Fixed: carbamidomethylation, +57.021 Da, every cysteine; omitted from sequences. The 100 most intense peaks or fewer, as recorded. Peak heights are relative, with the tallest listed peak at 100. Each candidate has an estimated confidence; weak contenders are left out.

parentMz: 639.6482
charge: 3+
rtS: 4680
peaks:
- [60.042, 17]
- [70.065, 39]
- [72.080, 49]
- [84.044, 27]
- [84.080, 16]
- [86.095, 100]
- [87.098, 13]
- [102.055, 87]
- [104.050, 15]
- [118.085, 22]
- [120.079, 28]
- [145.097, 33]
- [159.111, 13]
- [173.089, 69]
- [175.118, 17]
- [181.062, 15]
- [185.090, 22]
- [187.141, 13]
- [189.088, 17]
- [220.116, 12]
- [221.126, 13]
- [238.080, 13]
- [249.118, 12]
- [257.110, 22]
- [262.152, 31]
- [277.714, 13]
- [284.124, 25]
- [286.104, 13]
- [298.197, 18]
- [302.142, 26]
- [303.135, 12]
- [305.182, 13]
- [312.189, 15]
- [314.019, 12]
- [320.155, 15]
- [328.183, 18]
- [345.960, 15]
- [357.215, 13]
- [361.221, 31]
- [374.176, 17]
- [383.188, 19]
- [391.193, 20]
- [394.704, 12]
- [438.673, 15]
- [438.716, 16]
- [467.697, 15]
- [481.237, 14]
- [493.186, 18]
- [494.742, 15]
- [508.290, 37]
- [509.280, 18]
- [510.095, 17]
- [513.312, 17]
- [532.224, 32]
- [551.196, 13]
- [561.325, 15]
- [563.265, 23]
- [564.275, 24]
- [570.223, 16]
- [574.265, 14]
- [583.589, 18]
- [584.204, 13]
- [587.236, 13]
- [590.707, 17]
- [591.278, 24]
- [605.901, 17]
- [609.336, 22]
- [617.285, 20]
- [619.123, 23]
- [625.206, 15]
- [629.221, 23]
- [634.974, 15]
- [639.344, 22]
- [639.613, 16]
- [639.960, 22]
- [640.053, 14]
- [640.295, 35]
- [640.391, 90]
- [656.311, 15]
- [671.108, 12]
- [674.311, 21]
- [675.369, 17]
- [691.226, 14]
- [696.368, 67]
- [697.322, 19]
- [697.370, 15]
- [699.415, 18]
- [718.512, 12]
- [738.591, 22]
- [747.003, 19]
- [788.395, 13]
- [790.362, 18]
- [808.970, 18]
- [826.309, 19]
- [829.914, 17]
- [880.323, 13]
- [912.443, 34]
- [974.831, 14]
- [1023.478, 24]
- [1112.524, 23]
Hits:
#1 ATEAFATIAESESTFVSR (very strong, 99%)
Calculated mass: 1915.9163 Da
Intensity explained: 36%
Bond coverage: 10 of 17
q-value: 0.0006
Observed mass: 1915.923 Da
Order not shown by the fragments: A1-T2, E3-A6, T7-I8, A9-E10, S11-E12
Explained peaks: immonium V at 72.080; immonium E-H2O at 84.044; immonium L/I at 86.095; immonium L/I M+1 at 87.098; immonium E at 102.055; immonium F at 120.079; a2 at 145.097; b2 at 173.089; y1 at 175.118; y2 at 262.152; b3-H2O at 284.124; internal-ATIA at 357.215; y3 at 361.221; y4 at 508.290; b6 at 591.278; y5 at 609.336; b7-H2O at 674.311; y6 at 696.368; y6 M+1 at 697.370; y8 at 912.443; y9-H2O at 1023.478; y10 at 1112.524

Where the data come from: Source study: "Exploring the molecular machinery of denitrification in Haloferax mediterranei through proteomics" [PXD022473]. Species of origin: Haloferax mediterranei ATCC 33500. Conditions of this sample: strain: R-4 (ATCC 33500); material: membrane fraction (detergent micelles); genotype: wild type; treatment: anaerobic with 50 mM nitrate (denitrifying); time: 6 days anaerobic incubation; medium: 20% salt water with 0.5% yeast extract; extract: Triton X-100 solubilised membrane proteins; method: reversed-phase peptide LC, positive ESI QTOF, Auto MS/MS. Digestion protease: trypsin. The experiment used CID for fragmentation.